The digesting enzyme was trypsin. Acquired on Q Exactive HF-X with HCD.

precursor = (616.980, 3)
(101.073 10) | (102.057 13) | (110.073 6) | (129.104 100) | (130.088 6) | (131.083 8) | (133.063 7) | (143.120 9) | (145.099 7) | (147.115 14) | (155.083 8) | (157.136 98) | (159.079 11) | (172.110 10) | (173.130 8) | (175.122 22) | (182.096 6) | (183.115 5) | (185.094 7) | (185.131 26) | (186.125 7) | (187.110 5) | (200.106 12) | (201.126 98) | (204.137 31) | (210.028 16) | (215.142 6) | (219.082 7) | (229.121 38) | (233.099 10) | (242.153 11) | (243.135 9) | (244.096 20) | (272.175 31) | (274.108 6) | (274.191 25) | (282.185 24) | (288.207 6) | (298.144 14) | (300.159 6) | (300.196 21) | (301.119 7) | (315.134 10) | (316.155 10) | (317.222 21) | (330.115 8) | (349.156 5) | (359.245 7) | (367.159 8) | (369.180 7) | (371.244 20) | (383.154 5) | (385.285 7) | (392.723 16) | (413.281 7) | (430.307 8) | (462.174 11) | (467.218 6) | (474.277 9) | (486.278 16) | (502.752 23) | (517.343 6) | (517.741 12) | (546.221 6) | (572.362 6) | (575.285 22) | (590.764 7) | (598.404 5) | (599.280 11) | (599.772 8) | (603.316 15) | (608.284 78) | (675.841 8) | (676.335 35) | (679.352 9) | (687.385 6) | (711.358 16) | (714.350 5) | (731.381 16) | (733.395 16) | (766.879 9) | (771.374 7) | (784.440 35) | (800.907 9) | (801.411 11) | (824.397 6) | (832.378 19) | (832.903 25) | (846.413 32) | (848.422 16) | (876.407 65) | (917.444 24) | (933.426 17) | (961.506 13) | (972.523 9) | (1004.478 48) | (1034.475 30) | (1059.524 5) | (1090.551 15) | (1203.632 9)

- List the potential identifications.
  AIDQAM(ox)IELDGTENKGK - confident

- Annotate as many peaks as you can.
  147.115 is y1 | 204.137 is y2 | 733.395 is y7 | 848.422 is y8 | 961.506 is y9 | 1090.551 is y10 | 1203.632 is y11 | 675.841 is y12²⁺ | 711.358 is y13²⁺ | 832.903 is y15²⁺ | 185.131 is b2 | 300.159 is b3 | 129.104 is y1-H2O | 130.088 is y1-NH3 | 186.125 is y2-H2O | 187.110 is y2-NH3 | 766.879 is y14-NH3²⁺ | 800.907 is y15-CH4SO²⁺ | 824.397 is y15-NH3²⁺ | 157.136 is a2 | 101.073 is Q immonium | 102.057 is E immonium | 801.411 is y15-CH4SO²⁺+i
Probable second peptide in the scan: DLSADQEDAIR, 2+, precursor 616.80. Ions: 175.122 is y1 | 229.121 is b2 | 288.207 is y2 | 316.155 is b3 | 359.245 is y3 | 474.277 is y4 | 603.316 is y5 | 731.381 is y6 | 917.444 is y8 | 1004.478 is y9